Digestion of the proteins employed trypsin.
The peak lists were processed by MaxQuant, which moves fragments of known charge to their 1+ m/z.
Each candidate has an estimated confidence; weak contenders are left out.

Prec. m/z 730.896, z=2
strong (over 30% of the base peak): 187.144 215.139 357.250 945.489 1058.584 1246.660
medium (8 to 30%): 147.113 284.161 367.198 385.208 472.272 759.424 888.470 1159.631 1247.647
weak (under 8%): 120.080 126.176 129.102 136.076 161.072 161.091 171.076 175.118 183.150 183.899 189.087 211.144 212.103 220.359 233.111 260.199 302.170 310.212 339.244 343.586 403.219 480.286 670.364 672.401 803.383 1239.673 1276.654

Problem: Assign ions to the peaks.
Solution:
945.489  y(9)
187.144  a(2)
357.250  y(3)
1246.660  y(12)
215.139  b(2)
1058.584  y(10)
1159.631  y(11)
759.424  y(7)
385.208  b(4)-H2O
472.272  y(4)
284.161  b(3)-H2O
147.113  y(1)
888.470  y(8)
211.144  int(PL)
302.170  b(3)
129.102  y(1)-H2O
183.150  int(PL-CO)
260.199  y(2)
672.401  y(6)
403.219  b(4)
161.091  int(ST-CO)
189.087  int(ST)
171.076  int(ST-H2O)

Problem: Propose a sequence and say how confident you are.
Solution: TLSTLGESSIDPLK
Estimated probability: 99%

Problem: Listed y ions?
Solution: y1, y2, y3, y4, y6, y7, y8, y9, y10, y11 and y12.

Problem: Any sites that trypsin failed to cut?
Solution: No site was missed.

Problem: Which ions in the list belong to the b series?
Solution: b2, b3 and b4.

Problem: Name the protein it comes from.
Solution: Uncharacterized protein LOC113508028 (LOC113508028, A0A7E5X2W7, Trichoplusia ni), residues 107 to 120.